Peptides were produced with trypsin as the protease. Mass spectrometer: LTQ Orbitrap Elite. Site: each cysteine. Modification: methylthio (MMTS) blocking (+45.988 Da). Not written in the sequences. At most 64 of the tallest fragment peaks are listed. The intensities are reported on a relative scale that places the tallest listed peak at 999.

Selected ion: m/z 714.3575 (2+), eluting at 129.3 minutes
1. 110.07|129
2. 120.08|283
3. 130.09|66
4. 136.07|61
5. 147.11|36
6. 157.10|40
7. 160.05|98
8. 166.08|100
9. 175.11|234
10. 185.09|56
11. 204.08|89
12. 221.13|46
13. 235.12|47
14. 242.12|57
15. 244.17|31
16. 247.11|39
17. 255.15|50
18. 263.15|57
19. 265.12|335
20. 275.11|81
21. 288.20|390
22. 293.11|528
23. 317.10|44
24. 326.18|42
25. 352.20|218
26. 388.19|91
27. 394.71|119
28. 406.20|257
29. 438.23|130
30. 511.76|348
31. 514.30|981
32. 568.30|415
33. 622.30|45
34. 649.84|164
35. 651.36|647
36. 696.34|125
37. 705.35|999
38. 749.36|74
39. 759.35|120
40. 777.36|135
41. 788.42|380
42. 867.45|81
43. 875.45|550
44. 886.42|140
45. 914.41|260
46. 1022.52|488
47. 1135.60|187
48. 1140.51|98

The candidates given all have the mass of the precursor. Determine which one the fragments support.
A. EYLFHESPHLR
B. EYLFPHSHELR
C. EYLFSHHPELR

Answer: C
b and y ions matched to peaks: 11 for A, 11 for B and 17 for C.

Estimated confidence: 0.99
Assignments: imm(H) at 110.07 | imm(F) at 120.08 | imm(Y) at 136.07 | a2 at 265.12 | y2 at 288.20 | b2 at 293.11 | b3-H2O at 388.19 | y6^2+ at 394.71 | b3 at 406.20 | y7^2+ at 438.23 | y8^2+ at 511.76 | y4 at 514.30 | y9^2+ at 568.30 | y10^2+ at 649.84 | y5 at 651.36 | precursor-H2O^2+ at 705.35 | a6 at 749.36 | b6-H2O at 759.35 | b6 at 777.36 | y6 at 788.42 | y7 at 875.45 | a7 at 886.42 | b7 at 914.41 | y8 at 1022.52 | y9 at 1135.60 | b9 at 1140.51